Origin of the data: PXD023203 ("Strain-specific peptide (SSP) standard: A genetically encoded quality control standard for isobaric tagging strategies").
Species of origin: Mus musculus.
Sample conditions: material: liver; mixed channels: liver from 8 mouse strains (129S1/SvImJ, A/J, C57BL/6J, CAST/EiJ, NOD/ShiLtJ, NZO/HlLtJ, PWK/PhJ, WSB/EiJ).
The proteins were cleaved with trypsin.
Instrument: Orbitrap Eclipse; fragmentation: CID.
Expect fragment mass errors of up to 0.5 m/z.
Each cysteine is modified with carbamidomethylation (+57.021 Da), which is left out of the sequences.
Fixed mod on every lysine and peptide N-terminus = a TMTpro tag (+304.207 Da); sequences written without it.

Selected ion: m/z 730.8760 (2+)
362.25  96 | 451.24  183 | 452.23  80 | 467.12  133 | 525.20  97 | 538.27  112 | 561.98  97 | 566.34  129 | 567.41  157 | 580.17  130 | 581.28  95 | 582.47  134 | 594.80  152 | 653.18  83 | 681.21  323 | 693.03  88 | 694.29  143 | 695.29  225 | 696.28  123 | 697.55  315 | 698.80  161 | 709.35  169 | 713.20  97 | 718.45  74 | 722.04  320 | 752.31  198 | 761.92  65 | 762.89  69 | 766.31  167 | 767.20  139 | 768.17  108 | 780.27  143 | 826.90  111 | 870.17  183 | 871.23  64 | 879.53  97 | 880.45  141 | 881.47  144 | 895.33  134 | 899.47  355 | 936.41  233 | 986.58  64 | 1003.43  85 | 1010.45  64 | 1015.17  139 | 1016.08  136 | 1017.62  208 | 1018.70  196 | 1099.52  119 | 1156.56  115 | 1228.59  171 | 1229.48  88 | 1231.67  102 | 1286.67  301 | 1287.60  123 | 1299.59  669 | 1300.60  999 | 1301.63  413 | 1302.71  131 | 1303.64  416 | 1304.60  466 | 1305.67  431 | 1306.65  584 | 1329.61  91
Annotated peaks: 561.98 y(5), 709.35 y(6) +F, 780.27 y(7) +A, 879.53 y(8) +V, 936.41 y(9) +G, 1099.52 y(10) +Y, 362.25 b(1) +G, 525.20 b(2) +Y, 582.47 b(3) +G, 681.21 b(4) +V, 752.31 b(5) +A, 899.47 b(6) +F, 986.58 b(7) +S, 1286.67 b(10) +NGE, 881.47 b(6)-H2O, 722.04 prec-H2O²⁺, 1287.60 b(10) isotope
Suggested sequence: GYGVAFSNGER, probability 0.99
PTMs: only the fixed ones
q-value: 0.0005
Protein match: Cytochrome P450 2A12 (Cyp2a12, P56593)
Residues: 112-122
Protein's organism: Mus musculus
Measured neutral mass: 1459.737 Da